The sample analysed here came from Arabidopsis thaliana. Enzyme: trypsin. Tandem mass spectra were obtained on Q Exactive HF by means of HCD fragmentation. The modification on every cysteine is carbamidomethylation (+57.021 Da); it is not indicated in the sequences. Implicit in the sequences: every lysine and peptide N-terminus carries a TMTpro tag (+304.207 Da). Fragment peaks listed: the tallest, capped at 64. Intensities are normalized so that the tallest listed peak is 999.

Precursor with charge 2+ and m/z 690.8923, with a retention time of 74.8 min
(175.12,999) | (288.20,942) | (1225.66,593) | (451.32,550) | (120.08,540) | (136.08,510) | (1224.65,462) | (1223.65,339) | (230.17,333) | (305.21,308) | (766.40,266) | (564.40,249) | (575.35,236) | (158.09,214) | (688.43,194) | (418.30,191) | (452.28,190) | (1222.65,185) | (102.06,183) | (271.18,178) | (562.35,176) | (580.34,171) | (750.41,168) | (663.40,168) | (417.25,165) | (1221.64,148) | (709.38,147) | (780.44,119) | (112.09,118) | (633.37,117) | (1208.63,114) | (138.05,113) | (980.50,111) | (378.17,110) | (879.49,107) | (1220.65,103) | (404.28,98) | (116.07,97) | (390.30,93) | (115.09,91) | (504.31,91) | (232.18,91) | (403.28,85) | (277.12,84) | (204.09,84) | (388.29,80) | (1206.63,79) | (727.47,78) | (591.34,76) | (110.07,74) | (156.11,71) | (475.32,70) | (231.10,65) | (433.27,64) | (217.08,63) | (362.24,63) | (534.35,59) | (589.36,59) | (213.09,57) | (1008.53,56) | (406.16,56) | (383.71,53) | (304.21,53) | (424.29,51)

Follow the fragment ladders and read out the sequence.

The uncharged mass of the precursor at m/z 690.8923 (2+) is 1379.770 Da.

y series from the C-terminal end, starting value H2O + H+ (19.018):
y1 175.12: +156.10 = R
y2 288.20: +113.08 = L/I
y3 417.25: +129.05 = E
Gap between the last y ion and the whole peptide (MH+): 963.53 = an unread stretch

The b series goes from the N-terminus, and its starting value is a proton (1.007):
b1 362.24: +361.23 = G with the terminal +304.21
b2 433.27: +71.03 = A
b3 504.31: +71.04 = A
b4 575.35: +71.04 = A
b5 688.43: +113.08 = L/I

Between the cleavages of b 688.43 and y 417.25, by the precursor mass: 276.10 = tentatively E + F, order unknown

Partial sequence: GAAAL<276.10>ELR. Any L could be I.

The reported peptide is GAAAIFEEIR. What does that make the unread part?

276.10: FE, 276.111 by calculation
The peptide's calculated mass is 1379.773 Da.

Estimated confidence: 99%
Peak identities: 102.06 is immonium E, 112.09 is immonium R-NH3, 120.08 is immonium F, 158.09 is y1-NH3+, 175.12 is y1+, 271.18 is y2-NH3+, 288.20 is y2+, 305.21 is cleaved tag, 362.24 is b1+, 406.16 is internal-FEE, 417.25 is y3+, 433.27 is b2+, 504.31 is b3+, 575.35 is b4+, 688.43 is b5+